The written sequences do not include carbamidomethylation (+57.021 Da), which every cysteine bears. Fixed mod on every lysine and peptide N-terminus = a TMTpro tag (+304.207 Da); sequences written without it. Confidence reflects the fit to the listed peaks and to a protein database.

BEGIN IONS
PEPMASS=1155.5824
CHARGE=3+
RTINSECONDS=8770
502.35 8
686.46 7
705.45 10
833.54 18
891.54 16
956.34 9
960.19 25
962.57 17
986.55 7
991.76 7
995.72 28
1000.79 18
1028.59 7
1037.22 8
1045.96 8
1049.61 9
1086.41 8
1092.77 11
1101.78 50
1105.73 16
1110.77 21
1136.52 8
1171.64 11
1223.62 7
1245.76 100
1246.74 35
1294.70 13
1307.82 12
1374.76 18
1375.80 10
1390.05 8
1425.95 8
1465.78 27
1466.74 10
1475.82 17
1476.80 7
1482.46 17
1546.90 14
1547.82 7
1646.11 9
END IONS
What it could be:
1) EEAAWASSSAGNPADGLATEPESVFALDVLR [99%]
PTMs: only the fixed ones; Molecular formula: C145[13C]7H235N37[15N]2O53; Precursor mass error: +5.4 ppm; Matched intensity: 92%; Bonds covered: 17 of 30; Protein: Surfeit locus protein 6 (SURF6, O75683); Location: 88-118; Species: Homo sapiens; Residues the ladder does not order: E1-A4, G11-N12, P13-L17, P21-V24, D28-L30
Labelled peaks: {"y(4)": 502.35, "y(6)": 686.46, "b(4)": 705.45, "y(7)": 833.54, "b(5)": 891.54, "b(17)^2+": 960.19, "b(6)": 962.57, "b(18)-18^2+": 986.55, "y(19)-18^2+": 991.76, "b(18)^2+": 995.72, "y(19)^2+": 1000.79, "b(19)-18^2+": 1037.22, "b(19)^2+": 1045.96, "b(7)": 1049.61, "y(21)^2+": 1086.41, "b(20)-18^2+": 1101.78, "b(20)^2+": 1110.77, "b(8)": 1136.52, "b(9)": 1223.62, "y(11)": 1245.76, "y(11) isotope": 1246.74, "b(10)": 1294.70, "b(24)-18^2+": 1307.82, "y(12)": 1374.76, "y(12) isotope": 1375.80, "b(25)^2+": 1390.05, "b(26)^2+": 1425.95, "b(12)": 1465.78, "b(12) isotope": 1466.74, "y(13)": 1475.82, "y(13) isotope": 1476.80, "b(27)^2+": 1482.46, "y(14)": 1546.90, "y(14) isotope": 1547.82, "b(30)^2+": 1646.11}

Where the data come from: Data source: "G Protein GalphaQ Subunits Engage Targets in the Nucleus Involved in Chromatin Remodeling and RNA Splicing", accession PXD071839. Sample organism: Homo sapiens. Experimental condition: strain: HEK293A; material: cells; extract: streptavidin pulldown of biotinylated proteins; multiplexed conditions: Galphaq(Q209L)-TurboID, Galphaq(wild type)-TurboID, TurboID-CaaX control. Digestion of the proteins employed trypsin. Measured on Orbitrap Fusion (CID). Expect fragment mass errors of up to 0.5 m/z.